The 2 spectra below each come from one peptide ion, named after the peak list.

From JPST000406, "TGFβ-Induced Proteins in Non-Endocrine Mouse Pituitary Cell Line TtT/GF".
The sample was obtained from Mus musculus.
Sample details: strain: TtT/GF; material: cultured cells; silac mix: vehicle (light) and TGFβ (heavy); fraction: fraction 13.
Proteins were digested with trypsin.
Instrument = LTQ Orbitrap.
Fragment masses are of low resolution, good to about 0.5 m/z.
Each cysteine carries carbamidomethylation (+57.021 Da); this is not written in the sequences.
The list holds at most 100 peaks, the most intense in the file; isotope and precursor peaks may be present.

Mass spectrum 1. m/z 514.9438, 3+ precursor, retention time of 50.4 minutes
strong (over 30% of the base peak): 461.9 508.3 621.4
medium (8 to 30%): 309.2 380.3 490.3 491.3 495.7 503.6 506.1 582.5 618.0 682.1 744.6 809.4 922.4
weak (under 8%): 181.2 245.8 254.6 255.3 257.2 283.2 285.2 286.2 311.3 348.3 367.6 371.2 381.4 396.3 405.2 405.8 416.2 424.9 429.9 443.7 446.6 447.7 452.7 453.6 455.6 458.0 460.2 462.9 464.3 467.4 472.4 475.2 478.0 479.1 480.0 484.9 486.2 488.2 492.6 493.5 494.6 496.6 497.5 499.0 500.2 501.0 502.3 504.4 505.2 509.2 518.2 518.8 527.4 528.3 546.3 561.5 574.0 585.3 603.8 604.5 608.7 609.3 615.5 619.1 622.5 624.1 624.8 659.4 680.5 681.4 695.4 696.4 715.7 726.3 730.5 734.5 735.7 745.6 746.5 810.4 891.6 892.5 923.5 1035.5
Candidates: {"HEM[Oxidation]LPANLIQAQR[Label:13C(6)]": "90%", "H[Oxidation]EMLPANLIQAQR[Label:13C(6)]": "5%"}
Peak assignments (best match): 181.2 = y1, 309.2 = y2, 380.3 = y3, 381.4 = y3 isotope, 405.2 = b7^2, 424.9 = y7^2, 461.9 = b8^2, 490.3 = y4-H2O, 491.3 = y4-NH3, 508.3 = y4, 527.4 = b4, 528.3 = b4 isotope, 582.5 = b10^2, 618.0 = b11^2, 621.4 = y5, 622.5 = y5 isotope, 682.1 = b12^2, 695.4 = b6, 696.4 = b6 isotope, 734.5 = y6, 809.4 = b7, 810.4 = b7 isotope, 922.4 = b8, 923.5 = b8 isotope

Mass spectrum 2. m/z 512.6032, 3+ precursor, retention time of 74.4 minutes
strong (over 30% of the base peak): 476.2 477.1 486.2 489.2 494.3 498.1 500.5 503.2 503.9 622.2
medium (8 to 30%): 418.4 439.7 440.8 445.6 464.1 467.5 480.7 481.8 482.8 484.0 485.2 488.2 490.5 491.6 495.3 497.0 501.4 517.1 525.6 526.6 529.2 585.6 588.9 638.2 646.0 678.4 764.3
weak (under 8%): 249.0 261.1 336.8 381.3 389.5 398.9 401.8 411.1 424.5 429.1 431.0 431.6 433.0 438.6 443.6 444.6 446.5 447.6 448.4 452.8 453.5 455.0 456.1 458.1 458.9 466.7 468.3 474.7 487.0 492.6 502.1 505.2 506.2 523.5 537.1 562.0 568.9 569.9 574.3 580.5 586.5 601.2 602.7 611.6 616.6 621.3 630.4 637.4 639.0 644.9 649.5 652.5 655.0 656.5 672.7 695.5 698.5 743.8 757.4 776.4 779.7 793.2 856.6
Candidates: {"NLLHVTDTGVGM[Oxidation]TR[Label:13C(6)]": "95%"}
Peak assignments: 476.2 = b9^2, 480.7 = y9^2, 486.2 = y4, 525.6 = b10^2, 585.6 = y5, 586.5 = y5 isotope, 678.4 = b6 or b13^2